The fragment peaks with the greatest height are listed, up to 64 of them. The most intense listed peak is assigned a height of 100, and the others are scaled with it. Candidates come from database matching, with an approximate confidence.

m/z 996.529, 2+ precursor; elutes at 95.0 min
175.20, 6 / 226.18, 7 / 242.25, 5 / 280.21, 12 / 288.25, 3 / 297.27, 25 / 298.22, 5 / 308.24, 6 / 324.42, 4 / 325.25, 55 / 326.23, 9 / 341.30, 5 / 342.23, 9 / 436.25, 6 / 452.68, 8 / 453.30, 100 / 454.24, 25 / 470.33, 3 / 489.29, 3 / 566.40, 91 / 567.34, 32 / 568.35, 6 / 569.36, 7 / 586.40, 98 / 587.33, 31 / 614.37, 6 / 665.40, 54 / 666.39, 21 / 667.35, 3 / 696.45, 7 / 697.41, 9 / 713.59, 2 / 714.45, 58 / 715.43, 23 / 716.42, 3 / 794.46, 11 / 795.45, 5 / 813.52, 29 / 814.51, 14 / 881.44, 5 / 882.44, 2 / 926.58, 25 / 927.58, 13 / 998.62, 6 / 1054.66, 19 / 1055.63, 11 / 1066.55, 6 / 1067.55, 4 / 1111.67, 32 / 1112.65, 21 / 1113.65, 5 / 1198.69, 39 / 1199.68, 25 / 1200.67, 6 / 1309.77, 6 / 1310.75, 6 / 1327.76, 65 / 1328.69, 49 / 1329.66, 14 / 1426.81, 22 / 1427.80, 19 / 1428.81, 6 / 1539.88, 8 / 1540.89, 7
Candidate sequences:
1) QPLVQPEGSSSGGPGTKPLR: good
Mods: none
Backbone bonds with an ion: 6 of 19
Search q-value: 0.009
From protein: RalBP1-associated Eps domain-containing protein 2 (REPS2, Q8NFH8)
Order not shown by the fragments: Q1-P2, L3-Q5, E7-G15, T16-P18
Peak annotations:
566.40: b5
665.40: y14(2+)
567.34: b5 isotope
1426.81: y15
1427.80: y15 isotope
226.18: b2
614.37: y5
175.20: y1
288.25: y2

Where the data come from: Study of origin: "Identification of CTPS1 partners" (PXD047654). Sampled organism(s): Homo sapiens. Sample details: strain: HEK293T; material: cells; extract: GFP-Trap immunoprecipitate, on-bead tryptic digest. The peptides result from digestion with trypsin. Fragmentation was carried out by HCD, with Orbitrap Fusion as the instrument. Fragment m/z values are accurate only to about 0.5.